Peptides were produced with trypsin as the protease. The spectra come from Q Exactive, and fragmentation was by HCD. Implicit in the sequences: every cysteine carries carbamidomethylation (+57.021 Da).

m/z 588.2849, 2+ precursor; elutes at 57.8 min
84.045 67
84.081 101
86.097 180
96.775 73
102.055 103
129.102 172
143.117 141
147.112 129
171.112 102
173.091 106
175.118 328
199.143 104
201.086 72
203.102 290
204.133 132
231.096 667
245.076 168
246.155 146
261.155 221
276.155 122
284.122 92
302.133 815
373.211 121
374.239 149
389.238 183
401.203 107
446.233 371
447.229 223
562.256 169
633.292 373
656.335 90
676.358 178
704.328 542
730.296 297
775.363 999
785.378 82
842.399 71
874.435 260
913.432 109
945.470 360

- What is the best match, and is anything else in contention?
  TEAVAAADSQGR
Assignment confidence: 0.99
Other candidates: none

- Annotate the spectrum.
  775.363 y8
302.133 b3
231.096 b2
704.328 y7
633.292 y6
945.470 y10
175.118 y1
203.102 a2
874.435 y9
447.229 y4
562.256 y5
143.117 internal-AV-CO
401.203 b4
173.091 internal-EA-CO
102.055 imm. E
171.112 internal-AV
284.122 b3-H2O
201.086 internal-EA
84.045 imm. E-H2O